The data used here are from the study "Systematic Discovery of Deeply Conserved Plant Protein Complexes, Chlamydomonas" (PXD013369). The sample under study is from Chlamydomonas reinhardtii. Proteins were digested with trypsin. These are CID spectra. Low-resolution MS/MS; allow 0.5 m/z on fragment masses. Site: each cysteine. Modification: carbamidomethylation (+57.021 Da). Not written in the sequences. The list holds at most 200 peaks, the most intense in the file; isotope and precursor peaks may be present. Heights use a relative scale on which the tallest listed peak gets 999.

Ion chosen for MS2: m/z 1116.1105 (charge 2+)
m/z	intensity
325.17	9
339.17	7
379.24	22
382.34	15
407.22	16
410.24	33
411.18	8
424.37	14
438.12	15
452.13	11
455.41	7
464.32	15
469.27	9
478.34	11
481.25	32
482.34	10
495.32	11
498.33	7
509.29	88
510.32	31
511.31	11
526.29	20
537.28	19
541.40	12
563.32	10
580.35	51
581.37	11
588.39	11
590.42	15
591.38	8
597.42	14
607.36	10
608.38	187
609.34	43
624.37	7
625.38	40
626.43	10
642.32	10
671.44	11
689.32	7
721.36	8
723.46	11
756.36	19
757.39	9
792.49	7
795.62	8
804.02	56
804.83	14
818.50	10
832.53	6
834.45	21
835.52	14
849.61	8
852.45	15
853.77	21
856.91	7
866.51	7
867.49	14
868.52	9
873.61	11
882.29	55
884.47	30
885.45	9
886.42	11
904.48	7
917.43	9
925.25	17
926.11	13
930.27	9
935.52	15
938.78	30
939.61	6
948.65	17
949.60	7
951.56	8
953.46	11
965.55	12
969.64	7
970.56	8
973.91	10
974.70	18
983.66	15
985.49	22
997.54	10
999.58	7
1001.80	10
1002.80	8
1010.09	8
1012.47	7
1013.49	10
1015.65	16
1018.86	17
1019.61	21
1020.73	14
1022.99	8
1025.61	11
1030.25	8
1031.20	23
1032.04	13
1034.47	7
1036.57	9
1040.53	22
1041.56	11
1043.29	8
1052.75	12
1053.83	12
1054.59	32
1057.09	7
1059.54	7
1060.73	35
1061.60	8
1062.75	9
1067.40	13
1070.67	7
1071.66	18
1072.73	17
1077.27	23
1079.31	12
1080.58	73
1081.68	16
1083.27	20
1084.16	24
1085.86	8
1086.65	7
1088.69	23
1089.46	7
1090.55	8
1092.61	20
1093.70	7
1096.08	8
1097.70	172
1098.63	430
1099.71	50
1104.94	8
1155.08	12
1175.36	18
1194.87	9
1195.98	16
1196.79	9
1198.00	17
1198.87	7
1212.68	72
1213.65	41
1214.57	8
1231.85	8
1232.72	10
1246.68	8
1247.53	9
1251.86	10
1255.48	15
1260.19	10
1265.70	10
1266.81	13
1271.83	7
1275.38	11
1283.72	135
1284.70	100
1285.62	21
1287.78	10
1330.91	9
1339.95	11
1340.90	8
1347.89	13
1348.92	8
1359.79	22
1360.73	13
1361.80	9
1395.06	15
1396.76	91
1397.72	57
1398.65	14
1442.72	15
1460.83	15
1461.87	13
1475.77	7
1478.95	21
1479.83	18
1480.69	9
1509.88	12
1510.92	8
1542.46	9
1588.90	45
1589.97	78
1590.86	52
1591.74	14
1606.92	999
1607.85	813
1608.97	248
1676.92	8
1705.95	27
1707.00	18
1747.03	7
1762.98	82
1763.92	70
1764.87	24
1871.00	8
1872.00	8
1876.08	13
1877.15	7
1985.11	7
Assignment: VANALGVPIIADGGVQNSGHITK [0.99]
Modifications: none | Theoretical neutral mass: 2230.2070 Da | Mass error: -0.2 ppm | Intensity explained: 57% | Cleavages seen: 12 of 22 | Protein: Inosine-5'-monophosphate dehydrogenase (CHLRE_14g614300v5, A8JAP7) | Taxon: Chlamydomonas reinhardtii | Precursor neutral mass: 2230.206 Da | Order taken from the database: V1-A2, N3-A4, P8-I9, G14-V15, Q16-N17, S18-K23
Peak identities:
481.25  y4-NH3
482.34  y4-NH3 isotope
509.29  b6-NH3
510.32  b6-NH3 isotope
526.29  b6
608.38  b7-NH3
609.34  b7-NH3 isotope
804.02  y16++
853.77  y17++
882.29  y18++
884.47  y8
885.45  y8 isotope
938.78  y19++
1019.61  b11
1020.73  b11 isotope
1031.20  y21++
1040.53  y10
1041.56  y10 isotope
1080.58  y11-NH3
1081.68  y11-NH3 isotope
1097.70  y11
1212.68  y12
1213.65  y12 isotope
1283.72  y13
1284.70  y13 isotope
1396.76  y14
1397.72  y14 isotope
1588.90  y16-H2O
1589.97  b17
1590.86  b17 isotope
1606.92  y16
1607.85  y16 isotope
1762.98  y18
1763.92  y18 isotope